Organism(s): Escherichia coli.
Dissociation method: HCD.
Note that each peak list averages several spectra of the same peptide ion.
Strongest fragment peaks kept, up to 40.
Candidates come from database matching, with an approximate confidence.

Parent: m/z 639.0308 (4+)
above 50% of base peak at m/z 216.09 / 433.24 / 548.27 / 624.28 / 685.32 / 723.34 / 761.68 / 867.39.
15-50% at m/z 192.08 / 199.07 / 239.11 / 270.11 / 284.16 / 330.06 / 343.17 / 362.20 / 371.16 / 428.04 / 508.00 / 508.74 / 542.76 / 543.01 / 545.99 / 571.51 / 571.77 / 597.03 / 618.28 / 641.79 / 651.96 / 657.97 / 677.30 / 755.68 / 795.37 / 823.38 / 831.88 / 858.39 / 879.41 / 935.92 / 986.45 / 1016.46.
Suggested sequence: AT(ph)DTLTHATAHAHEHGHHDAGGTK (55%); else ATDT(ph)LTHATAHAHEHGHHDAGGTK (35%)
The peaks do not settle the modification site.
Source protein: Cytochrome bo(3) ubiquinol oxidase subunit 3 (cyoC, P0ABJ3)
Protein positions: 2-25
Taxon: Escherichia coli
Matched peaks under the best match:
- internal-TH, 239.11
- b3-H3PO4, 270.11
- y7++, 343.17
- y4, 362.20
- b4-H3PO4, 371.16
- y5, 433.24
- y10++, 508.74
- y6, 548.27
- y18+++, 624.28
- y12++, 641.79
- y19+++, 657.97
- y13++, 677.30
- y7, 685.32
- y16++, 831.88
- y17-H2O++, 858.39
- y17++, 867.39
- y9, 879.41
- y18++, 935.92
- y19++, 986.45
- y10, 1016.46